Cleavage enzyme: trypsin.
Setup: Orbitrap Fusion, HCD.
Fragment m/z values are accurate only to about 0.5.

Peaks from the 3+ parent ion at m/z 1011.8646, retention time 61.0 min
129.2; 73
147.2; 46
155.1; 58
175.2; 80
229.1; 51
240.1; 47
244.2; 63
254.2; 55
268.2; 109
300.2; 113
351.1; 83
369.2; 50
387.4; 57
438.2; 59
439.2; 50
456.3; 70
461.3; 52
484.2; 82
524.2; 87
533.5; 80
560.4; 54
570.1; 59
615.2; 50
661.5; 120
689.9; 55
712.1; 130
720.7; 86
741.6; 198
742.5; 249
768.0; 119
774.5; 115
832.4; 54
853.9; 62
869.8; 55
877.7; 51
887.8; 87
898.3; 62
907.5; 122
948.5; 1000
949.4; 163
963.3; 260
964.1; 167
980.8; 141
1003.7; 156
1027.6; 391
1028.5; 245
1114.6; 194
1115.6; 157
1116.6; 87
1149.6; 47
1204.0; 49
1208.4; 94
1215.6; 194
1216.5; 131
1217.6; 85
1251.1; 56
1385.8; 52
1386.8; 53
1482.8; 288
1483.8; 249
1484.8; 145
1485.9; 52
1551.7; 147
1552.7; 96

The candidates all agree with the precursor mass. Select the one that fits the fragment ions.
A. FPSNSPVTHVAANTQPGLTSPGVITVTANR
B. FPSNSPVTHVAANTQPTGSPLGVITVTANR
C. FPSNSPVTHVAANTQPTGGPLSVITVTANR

Answer A: FPSNSPVTHVAANTQPGLTSPGVITVTANR. Ion types: b and y; matched: 20 for A, 16 for B and 17 for C.

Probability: 99%
Annotated peaks: 175.2: y1, 461.3: y4, 484.2: b9^2+, 560.4: y5, 661.5: y6, 774.5: y7, 1027.6: y10, 1028.5: y10 iso1, 1114.6: y11, 1115.6: y11 iso1, 1215.6: y12, 1216.5: y12 iso1, 1251.1: y25^2+, 1385.8: y14, 1482.8: y15, 1483.8: y15 iso1, 1551.7: b15, 1552.7: b15 iso1